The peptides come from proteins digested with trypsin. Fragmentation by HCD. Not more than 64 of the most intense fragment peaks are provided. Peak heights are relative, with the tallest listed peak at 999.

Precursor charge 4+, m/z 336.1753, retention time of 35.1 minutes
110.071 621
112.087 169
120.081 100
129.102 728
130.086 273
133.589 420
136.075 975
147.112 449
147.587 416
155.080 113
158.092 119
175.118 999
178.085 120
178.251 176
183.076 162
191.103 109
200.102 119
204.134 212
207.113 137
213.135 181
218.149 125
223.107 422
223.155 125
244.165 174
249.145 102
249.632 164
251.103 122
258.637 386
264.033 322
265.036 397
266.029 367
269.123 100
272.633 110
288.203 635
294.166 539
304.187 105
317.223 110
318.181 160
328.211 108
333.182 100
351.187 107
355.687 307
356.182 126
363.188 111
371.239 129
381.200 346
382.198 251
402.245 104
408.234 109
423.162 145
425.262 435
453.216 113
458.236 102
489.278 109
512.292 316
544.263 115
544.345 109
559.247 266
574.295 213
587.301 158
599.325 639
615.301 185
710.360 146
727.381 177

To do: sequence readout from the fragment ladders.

In neutral form, the 4+ precursor at m/z 336.1753 has a mass of 1340.672 Da.

Here is the y series, read from the C-terminus and starting from water plus a proton (19.018):
y1 175.118: +156.100 = R
y2 288.203: +113.085 = L/I
y3 425.262: +137.059 = H
y4 512.292: +87.030 = S
y5 599.325: +87.033 = S
y6 727.381: +128.056 = Q
From the last y ion to the intact peptide (MH+): 614.30 = an open gap

Here is the b series, read from the N-terminus and starting from a proton (1.007):
b2 294.166: +293.159 = possibly H + R (order not shown)
b3 381.200: +87.034 = S
b4 544.263: +163.063 = Y
b5 615.301: +71.038 = A

Putting the steps together: (293.159 Da)SYAQSSHLR. This is not a full sequence. Any L could be I.

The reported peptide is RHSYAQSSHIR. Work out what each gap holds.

293.159 = RH (calculated 293.160)
Calculated mass 1340.670 Da; observed 1340.672 Da.

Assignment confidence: 99%
Ions assigned:
175.118 y1
288.203 y2
425.262 y3
213.135 y3 2+
512.292 y4
599.325 y5
727.381 y6
294.166 b2
147.587 b2 2+
381.200 b3
191.103 b3 2+
544.263 b4
272.633 b4 2+
615.301 b5
158.092 y1-NH3
408.234 y3-NH3
710.360 y6-NH3
355.687 y6-NH3 2+
363.188 b3-H2O
587.301 a5
200.102 int AQ
223.107 int SY-CO
251.103 int SY
110.071 immonium H
112.087 immonium R-NH3
136.075 immonium Y